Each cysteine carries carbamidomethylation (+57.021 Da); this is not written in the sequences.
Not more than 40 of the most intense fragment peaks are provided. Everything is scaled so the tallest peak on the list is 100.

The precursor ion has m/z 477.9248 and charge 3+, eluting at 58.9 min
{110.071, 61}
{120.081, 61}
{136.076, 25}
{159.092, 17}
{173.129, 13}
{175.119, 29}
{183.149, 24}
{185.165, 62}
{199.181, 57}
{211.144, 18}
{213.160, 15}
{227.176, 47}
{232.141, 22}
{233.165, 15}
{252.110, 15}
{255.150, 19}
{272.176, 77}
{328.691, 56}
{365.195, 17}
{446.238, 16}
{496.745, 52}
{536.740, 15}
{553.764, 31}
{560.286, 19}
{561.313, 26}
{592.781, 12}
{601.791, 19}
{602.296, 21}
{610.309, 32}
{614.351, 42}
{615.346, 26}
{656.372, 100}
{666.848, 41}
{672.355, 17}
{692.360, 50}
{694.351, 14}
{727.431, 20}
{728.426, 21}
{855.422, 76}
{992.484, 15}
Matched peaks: 175.119 is y1, 561.313 is y4, 692.360 is y5, 855.422 is y6, 992.484 is y7, 496.745 is y7²⁺, 553.764 is y8²⁺, 610.309 is y9²⁺, 666.848 is y10²⁺, 213.160 is b2, 601.791 is y9-NH3²⁺, 185.165 is a2, 199.181 is internal LL-CO, 227.176 is internal LL, 252.110 is internal NH, 365.195 is internal LNH, 110.071 is immonium H, 136.076 is immonium Y, 602.296 is y9-NH3²⁺+i
Ranking:
- VLLNHYMLCIR (0.99)
Elemental formula: C64H106N18O15S2 | Calculated mass: 1430.7526 Da | Error: -0.1 ppm | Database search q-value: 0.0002 | Observed mass: 1430.753 Da

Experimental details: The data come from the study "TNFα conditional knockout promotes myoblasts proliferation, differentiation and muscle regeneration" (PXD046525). The analysed material came from Mus musculus. The sample: material: primary myoblasts; genotype: floxed control (Tnf flox); time: 2 days differentiation; extract: nuclear protein fraction. Proteins were subjected to digestion with trypsin. The spectra come from Orbitrap Exploris 480, and fragmentation was by HCD.